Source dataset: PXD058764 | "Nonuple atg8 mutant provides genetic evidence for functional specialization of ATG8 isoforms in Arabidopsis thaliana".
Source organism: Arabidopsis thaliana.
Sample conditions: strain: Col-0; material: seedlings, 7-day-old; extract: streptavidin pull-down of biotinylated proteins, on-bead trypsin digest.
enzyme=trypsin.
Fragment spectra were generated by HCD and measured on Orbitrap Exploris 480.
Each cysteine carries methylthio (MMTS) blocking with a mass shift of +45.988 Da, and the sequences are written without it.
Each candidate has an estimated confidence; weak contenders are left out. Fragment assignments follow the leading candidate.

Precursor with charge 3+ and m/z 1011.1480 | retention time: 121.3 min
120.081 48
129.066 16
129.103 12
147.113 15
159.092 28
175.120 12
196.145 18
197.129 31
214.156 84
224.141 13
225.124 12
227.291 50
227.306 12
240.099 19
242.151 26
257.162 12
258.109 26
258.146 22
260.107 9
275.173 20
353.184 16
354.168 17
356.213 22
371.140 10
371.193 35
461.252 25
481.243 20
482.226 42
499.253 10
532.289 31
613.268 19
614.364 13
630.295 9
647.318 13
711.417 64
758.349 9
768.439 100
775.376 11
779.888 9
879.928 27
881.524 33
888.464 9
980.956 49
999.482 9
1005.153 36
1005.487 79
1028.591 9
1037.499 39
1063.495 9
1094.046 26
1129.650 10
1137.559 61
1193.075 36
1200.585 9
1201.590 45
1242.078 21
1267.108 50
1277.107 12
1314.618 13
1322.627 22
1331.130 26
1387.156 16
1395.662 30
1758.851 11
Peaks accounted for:
214.156 → a2
1005.487 → prec-NH3 3+
1137.559 → y20 2+
1267.108 → y22 2+
980.956 → y17 2+
1201.590 → y21 2+
482.226 → b4-NH3
1037.499 → y18 2+
1193.075 → b21 2+
1005.153 → prec-H2O 3+
371.193 → b3
532.289 → y4
1395.662 → y24 2+
159.092 → imm. W
879.928 → b15 2+
242.151 → b2
1331.130 → y23 2+
1094.046 → y19 2+
258.109 → internal EQ
461.252 → y3
258.146 → y2-NH3
1322.627 → y23-NH3 2+
1242.078 → b22-NH3 2+
275.173 → y2
481.243 → b4-H2O
240.099 → internal EQ-H2O
613.268 → b5-NH3
354.168 → b3-NH3
1387.156 → y24-NH3 2+
353.184 → b3-H2O
147.113 → y1
647.318 → y5
224.141 → b2-H2O
257.162 → y2-H2O
1277.107 → b23-H2O 2+
225.124 → b2-NH3
129.103 → y1-H2O
775.376 → y6
1758.851 → b15
499.253 → b4
1063.495 → b19-H2O 2+
260.107 → internal QM
888.464 → y7
758.349 → b6
630.295 → b5
779.888 → y13 2+
Leading candidate: QIEQMQSLISDAEERGEQALQDAWQK
Certainty: high, 99%
Not ruled out: none
Modified residues: none
Chemical formula: C127H203N37O47S
Calculated mass: 3030.4353 Da
Precursor mass error: -4.3 ppm
Matched intensity: 71%
Bonds covered: 17 of 25
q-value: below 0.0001
Neutral mass: 3030.422 Da